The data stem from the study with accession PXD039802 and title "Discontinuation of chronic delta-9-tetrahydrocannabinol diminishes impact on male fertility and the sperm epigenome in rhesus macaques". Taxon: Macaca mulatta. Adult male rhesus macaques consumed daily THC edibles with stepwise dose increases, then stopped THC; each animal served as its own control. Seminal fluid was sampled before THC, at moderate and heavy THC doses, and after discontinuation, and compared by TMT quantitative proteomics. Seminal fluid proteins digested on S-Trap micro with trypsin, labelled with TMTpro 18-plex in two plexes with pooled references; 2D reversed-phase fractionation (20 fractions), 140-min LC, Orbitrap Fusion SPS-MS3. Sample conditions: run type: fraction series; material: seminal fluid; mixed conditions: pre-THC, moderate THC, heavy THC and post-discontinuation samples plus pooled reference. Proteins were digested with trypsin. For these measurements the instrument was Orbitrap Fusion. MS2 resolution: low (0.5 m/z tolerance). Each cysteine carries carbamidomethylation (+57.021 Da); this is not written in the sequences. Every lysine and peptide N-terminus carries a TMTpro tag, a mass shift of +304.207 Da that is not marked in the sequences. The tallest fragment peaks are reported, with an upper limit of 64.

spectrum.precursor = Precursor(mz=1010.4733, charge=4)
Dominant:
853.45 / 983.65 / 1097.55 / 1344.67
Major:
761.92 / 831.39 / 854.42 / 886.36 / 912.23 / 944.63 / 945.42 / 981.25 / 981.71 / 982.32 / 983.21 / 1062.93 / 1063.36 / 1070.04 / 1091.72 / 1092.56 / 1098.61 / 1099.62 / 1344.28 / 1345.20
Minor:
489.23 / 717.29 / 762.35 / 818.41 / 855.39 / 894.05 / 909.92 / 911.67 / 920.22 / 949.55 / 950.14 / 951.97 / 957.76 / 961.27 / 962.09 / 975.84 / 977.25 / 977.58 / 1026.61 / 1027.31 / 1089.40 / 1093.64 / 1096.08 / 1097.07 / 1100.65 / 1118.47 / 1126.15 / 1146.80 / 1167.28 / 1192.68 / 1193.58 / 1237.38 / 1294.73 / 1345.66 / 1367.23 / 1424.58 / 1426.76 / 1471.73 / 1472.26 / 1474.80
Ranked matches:
1) CCDLPFPEQ[+0.9840]ACCAEEEKLTFINDLCGPR, probability 0.65
2) CCDLPFPEQACCAEEEKLTFINDLCGPR picked at isotope +1, probability 0.20
The 1 Da shift has two readings: isotope or deamidation.
Species: Macaca mulatta
Annotation under the best match:
| m/z | ion |
|---|---|
| 1097.55 | b6 |
| 853.45 | b4 |
| 831.39 | y7 |
| 944.63 | y8 |
| 1063.36 | y15(2+) |
| 1091.72 | y9 |
| 981.71 | y22(3+) |
| 1092.56 | y9 M+1 |
| 854.42 | b4 M+1 |
| 1471.73 | y22(2+) |
| 717.29 | y6 |
| 1192.68 | y10 |
| 489.23 | y4 |
| 1474.80 | b19(2+) |
| 1193.58 | y10 M+1 |